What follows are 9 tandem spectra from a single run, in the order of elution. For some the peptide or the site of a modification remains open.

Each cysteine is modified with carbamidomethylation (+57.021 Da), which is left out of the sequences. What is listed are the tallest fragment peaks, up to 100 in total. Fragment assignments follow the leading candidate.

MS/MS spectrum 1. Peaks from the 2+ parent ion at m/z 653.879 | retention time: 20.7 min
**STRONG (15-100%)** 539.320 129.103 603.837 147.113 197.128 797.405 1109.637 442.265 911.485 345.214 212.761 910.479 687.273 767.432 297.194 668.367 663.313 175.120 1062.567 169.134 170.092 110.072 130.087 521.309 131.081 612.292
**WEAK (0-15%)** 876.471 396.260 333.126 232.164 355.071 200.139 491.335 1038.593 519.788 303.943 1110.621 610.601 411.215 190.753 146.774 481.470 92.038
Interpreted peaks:
147.113 y1
345.214 y3
442.265 y4
539.320 y5
668.367 y6
797.405 y7
910.479 y8
1038.593 y9
519.788 y9(2+)
1109.637 y10
603.837 y11(2+)
197.128 b2
396.260 b4
767.432 b7
129.103 y1-H2O
130.087 y1-NH3
521.309 y5-H2O
491.335 b5-H2O
169.134 a2
200.139 internal AK
297.194 internal PAK
911.485 y8 13C
Likeliest peptide: VPAKIEEPPPTK with an M+1 precursor - firm
Modifications: none
Molecular formula: C60H100N14O18
Intensity explained: 67%
Bond coverage: 10 of 11
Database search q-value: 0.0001
Protein match: Titin (Ttn, A2ASS6)

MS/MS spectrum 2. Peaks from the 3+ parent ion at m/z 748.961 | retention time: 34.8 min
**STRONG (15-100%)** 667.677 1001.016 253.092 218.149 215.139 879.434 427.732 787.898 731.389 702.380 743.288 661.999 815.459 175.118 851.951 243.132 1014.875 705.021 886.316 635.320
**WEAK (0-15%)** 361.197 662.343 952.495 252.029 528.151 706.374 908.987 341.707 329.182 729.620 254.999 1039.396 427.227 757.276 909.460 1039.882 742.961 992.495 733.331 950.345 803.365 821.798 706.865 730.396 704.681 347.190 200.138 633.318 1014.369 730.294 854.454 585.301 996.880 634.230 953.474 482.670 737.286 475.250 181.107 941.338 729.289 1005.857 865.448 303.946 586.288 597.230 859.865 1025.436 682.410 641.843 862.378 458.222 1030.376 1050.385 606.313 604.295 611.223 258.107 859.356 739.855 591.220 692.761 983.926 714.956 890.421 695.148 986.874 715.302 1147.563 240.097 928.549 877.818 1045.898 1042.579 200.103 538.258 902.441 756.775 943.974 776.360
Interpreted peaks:
218.149 y2
347.190 y3
475.250 y4
604.295 y5
733.331 y6
862.378 y7
1025.436 y8
859.356 y13(2+)
996.880 y15(2+)
253.092 b2
528.151 b4
756.775 b11(2+)
1014.369 b15(2+)
200.138 y2-H2O
329.182 y3-H2O
458.222 y4-NH3
586.288 y5-H2O
737.286 y11-H2O(2+)
1045.898 y16-NH3(2+)
941.338 b14-NH3(2+)
1005.857 b15-NH3(2+)
742.961 p-H2O(3+)
743.288 p-NH3(3+)
859.865 y13(2+) 13C
1014.875 b15(2+) 13C
Likeliest peptide: HDCDLLREQYEEEQEAK with an iron(III) ion in place of three protons (+52.911 Da) (unlocalised) - good

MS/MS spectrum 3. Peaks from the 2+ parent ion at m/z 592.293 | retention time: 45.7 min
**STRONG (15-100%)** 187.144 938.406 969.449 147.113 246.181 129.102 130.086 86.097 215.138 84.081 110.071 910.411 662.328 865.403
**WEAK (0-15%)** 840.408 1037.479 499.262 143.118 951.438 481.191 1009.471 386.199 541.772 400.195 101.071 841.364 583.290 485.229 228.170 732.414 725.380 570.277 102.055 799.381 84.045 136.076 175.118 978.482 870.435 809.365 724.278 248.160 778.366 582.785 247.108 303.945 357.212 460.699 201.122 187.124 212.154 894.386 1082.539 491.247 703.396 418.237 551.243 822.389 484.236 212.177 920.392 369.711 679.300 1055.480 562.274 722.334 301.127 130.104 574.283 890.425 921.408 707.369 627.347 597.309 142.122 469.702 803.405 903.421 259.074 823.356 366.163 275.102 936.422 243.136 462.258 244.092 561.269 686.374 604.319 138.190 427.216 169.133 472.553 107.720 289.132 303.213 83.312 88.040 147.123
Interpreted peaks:
147.113 y1
246.181 y2
462.258 y4
703.396 y6
969.449 y8
485.229 y8(2+)
1082.539 y9
541.772 y9(2+)
215.138 b2
366.163 b3
481.191 b4
722.334 b6
809.365 b7
938.406 b8
1037.479 b9
129.102 y1-H2O
130.086 y1-NH3
228.170 y2-H2O
357.212 y3-H2O
686.374 y6-NH3
951.438 y8-H2O
920.392 b8-H2O
187.144 a2
910.411 a8
583.290 p-H2O(2+)
201.122 internal LS
244.092 internal DQ
84.045 imm. E-H2O
84.081 imm. K-NH3
86.097 imm. L/I
88.040 imm. D
101.071 imm. Q
102.055 imm. E
130.104 y1-H2O 13C
Likeliest peptide: TLEDQLSEVK and a sodium ion in place of a proton (+21.982 Da), position not fixed by the fragments - good
Protein match: Myosin-4 (Myh4, Q5SX39)

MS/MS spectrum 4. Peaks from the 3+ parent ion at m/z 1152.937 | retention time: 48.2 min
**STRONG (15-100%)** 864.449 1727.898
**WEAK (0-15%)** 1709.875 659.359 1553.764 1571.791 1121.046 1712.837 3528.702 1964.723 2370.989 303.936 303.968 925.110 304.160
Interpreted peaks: no assignments
Likeliest peptide: unassigned

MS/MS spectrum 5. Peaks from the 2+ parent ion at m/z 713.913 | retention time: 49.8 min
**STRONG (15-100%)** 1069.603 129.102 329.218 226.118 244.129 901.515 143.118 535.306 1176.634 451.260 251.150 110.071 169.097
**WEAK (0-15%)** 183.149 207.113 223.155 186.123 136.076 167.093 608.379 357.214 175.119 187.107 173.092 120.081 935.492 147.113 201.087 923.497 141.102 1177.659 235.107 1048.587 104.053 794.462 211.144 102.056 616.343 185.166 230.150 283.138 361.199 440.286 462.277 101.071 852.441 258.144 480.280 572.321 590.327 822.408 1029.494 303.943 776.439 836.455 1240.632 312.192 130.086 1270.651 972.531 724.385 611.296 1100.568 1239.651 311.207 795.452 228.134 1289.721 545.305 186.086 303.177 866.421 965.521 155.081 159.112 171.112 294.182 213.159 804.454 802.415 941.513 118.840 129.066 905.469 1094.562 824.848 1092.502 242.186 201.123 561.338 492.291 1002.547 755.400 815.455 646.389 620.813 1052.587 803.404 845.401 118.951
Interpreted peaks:
147.113 y1
590.327 y4
804.454 y6
901.515 y7
451.260 y7(2+)
1069.603 y9
535.306 y9(2+)
187.107 b2
244.129 b3
357.214 b4
129.102 y1-H2O
130.086 y1-NH3
258.144 y2-H2O
572.321 y4-H2O
169.097 b2-H2O
226.118 b3-H2O
159.112 a2
329.218 a4
294.182 internal PTL-H2O
312.192 internal PTL
440.286 internal PTLK
480.280 internal PAPTL
608.379 internal PAPTLK
102.056 imm. E
Likeliest peptide: VSGIPAPTLKWEK with an M+1 precursor - firm
Modifications: none
Molecular formula: C67H108N16O18
Intensity explained: 50%
Bond coverage: 7 of 12
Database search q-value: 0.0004
Protein match: Titin (Ttn, A2ASS6)

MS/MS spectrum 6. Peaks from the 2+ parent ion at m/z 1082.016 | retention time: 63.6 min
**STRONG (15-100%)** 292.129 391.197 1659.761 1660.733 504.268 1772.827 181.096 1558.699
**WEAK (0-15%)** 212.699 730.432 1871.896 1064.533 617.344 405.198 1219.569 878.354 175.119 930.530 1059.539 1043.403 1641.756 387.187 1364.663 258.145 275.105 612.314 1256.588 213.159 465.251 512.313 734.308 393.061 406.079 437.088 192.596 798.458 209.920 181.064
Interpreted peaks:
405.198 y3
504.268 y4
617.344 y5
730.432 y6
1059.539 y9
1219.569 y10
1558.699 y14
1772.827 y16
1871.896 y17
292.129 b2
391.197 b3
1659.761 b15
258.145 y2-H2O
387.187 y3-H2O
275.105 b2-NH3
1641.756 b15-H2O
213.159 internal VI
Likeliest peptide: YQVITN[Ammonia-loss]GGQCEAELIVEEK - tentative / YQVITNGGQ[Ammonia-loss]CEAELIVEEK - speculative

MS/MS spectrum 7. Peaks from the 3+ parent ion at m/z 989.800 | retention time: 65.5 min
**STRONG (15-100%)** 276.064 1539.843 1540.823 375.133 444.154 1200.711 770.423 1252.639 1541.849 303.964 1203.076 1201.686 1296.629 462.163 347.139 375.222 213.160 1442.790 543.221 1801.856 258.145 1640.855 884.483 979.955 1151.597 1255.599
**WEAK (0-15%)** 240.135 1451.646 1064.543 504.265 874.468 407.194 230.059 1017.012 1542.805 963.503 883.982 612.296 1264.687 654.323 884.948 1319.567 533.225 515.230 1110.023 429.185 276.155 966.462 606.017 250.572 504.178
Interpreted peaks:
276.155 y2
375.222 y3
504.265 y4
1442.790 y13
1539.843 y14
770.423 y14(2+)
1640.855 y15
1017.012 y18(2+)
1110.023 y19(2+)
1203.076 y21(2+)
276.064 b2
375.133 b3
462.163 b4
258.145 y2-H2O
444.154 b4-H2O
543.221 b5-H2O
347.139 a3
Likeliest peptide: CDVSVGEWTMCTPPTGINKTNLEVEK with an M+2 precursor - good
Modifications: only the fixed ones
Molecular formula: C125H201N33O44S3
Intensity explained: 47%
Bond coverage: 12 of 25
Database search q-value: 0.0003

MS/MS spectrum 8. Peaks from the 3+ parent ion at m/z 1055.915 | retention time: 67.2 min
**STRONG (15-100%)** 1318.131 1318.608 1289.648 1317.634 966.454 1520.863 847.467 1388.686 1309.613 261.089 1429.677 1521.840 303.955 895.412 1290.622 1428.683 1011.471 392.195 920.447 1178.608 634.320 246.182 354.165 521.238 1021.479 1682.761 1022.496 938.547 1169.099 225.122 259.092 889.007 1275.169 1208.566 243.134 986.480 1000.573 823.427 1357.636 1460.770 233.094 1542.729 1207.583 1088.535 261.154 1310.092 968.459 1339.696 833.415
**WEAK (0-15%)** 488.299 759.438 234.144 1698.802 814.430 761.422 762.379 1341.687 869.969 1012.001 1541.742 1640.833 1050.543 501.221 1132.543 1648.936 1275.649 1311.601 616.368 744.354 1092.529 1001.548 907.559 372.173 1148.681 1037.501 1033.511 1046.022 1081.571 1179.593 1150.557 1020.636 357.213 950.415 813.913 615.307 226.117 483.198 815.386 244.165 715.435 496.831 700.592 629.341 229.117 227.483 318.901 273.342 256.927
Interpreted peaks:
246.182 y2
488.299 y4
616.368 y5
715.435 y6
1000.573 y9
1289.648 y11
1388.686 y12
907.559 b8
1020.636 b9
1148.681 b10
1520.863 b14
1648.936 b15
889.007 b16(2+)
938.547 b17(2+)
1169.099 b21(2+)
1275.169 b23(2+)
357.213 y3-H2O
814.430 y14-NH3(2+)
Likeliest peptide: MKPRPIAILQGLSDQKVCEGDIVQLEVK with an M+1 precursor - good
Modifications: only the fixed ones
Molecular formula: C138H238N38O42S2
Intensity explained: 19%
Bond coverage: 13 of 27
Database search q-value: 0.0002
Protein match: Titin (Ttn, A2ASS6)

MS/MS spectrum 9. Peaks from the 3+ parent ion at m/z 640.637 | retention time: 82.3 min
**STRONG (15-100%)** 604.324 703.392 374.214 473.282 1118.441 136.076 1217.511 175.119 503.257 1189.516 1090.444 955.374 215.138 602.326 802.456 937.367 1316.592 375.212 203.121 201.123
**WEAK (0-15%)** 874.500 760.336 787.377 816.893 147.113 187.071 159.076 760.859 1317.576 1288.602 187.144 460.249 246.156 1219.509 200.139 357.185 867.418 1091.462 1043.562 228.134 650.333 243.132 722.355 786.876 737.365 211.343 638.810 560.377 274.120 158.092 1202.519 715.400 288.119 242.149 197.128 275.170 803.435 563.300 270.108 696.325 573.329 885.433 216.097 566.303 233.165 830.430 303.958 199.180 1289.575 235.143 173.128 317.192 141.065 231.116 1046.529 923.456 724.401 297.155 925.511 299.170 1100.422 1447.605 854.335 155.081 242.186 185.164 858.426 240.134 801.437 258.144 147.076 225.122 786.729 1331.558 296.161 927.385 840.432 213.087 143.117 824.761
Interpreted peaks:
175.119 y1
246.156 y2
317.192 y3
374.214 y4
473.282 y5
604.324 y6
703.392 y7
802.456 y8
696.325 y13(2+)
816.893 y15(2+)
867.418 y16(2+)
187.071 b2
288.119 b3
854.335 b8
955.374 b9
1118.441 b10
1217.511 b11
1316.592 b12
1447.605 b13
158.092 y1-NH3
357.185 y4-NH3
270.108 b3-H2O
937.367 b9-H2O
1100.422 b10-H2O
159.076 a2
927.385 a9
1090.444 a10
1189.516 a11
187.144 internal TL-CO
197.128 internal TL-H2O
203.121 internal VM-CO
215.138 internal TL
228.134 internal VGA
231.116 internal VM
242.149 internal LQ
299.170 internal VGAA
136.076 imm. Y
Likeliest peptide: DATLQDMGTYVVMVGAAR, carrying a sodium ion in place of a proton (+21.982 Da) at an undetermined site - good
Protein match: Titin (Ttn, A2ASS6)

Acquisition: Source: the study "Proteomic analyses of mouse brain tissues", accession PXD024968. Organism of origin: Mus musculus. Tissue proteins run briefly into an SDS-PAGE gel, single band excised, trypsin digested; label-free shotgun LC-MS/MS on a Q Exactive HF; Mascot search against mouse SwissProt. Enzyme: trypsin. Data were collected with HCD fragmentation on Q Exactive HF.